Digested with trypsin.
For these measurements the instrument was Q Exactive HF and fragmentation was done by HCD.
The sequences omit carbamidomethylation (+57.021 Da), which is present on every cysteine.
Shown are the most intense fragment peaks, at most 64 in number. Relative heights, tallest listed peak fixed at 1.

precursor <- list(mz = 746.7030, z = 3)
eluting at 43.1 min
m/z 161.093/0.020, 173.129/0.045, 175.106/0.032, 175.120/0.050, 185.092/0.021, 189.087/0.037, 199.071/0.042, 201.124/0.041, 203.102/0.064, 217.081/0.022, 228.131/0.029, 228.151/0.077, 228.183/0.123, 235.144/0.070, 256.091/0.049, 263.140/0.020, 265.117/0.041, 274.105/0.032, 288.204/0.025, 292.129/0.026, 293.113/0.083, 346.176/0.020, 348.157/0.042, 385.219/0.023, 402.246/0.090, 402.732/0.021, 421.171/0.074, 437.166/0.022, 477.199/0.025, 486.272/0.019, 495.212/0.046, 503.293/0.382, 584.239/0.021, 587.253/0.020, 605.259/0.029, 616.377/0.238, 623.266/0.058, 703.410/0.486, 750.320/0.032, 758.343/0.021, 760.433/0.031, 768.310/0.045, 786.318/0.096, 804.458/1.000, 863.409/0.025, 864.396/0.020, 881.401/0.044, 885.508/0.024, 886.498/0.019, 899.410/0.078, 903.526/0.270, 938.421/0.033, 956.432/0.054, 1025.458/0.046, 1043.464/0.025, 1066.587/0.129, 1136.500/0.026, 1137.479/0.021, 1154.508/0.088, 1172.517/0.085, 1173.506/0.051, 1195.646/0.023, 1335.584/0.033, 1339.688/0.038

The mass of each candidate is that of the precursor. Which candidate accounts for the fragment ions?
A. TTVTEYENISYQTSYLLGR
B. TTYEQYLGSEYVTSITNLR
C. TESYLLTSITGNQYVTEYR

Choice B (TTYEQYLGSEYVTSITNLR). Matched ions (b and y): 3 for A, 20 for B and 1 for C.

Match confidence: firm, 99%
Explained peaks:
175.120	y1 +R
288.204	y2 +L
402.246	y3 +N
503.293	y4 +T
616.377	y5 +I
703.410	y6 +S
804.458	y7 +T
402.732	y7++
903.526	y8 +V
1066.587	y9 +Y
1195.646	y10 +E
1339.688	y12 +GS
203.102	b2 +TT
495.212	b4 +YE
623.266	b5 +Q
899.410	b7 +YL
956.432	b8 +G
1043.464	b9 +S
1172.517	b10 +E
1335.584	b11 +Y
385.219	y3-NH3
486.272	y4-NH3
885.508	y8-H2O
886.498	y8-NH3
185.092	b2-H2O
348.157	b3-H2O
477.199	b4-H2O
605.259	b5-H2O
768.310	b6-H2O
881.401	b7-H2O
938.421	b8-H2O
1025.458	b9-H2O
1154.508	b10-H2O
175.106	a2
161.093	internal-TS-CO
173.129	internal-VT-CO
189.087	internal-TS
199.071	internal-SE-H2O
201.124	internal-VT
217.081	internal-SE
235.144	internal-YV-CO
256.091	internal-GSE-H2O
263.140	internal-YV
265.117	internal-TY
274.105	internal-GSE
292.129	internal-QY
293.113	internal-YE
421.171	internal-YEQ
437.166	internal-GSEY
584.239	internal-YEQY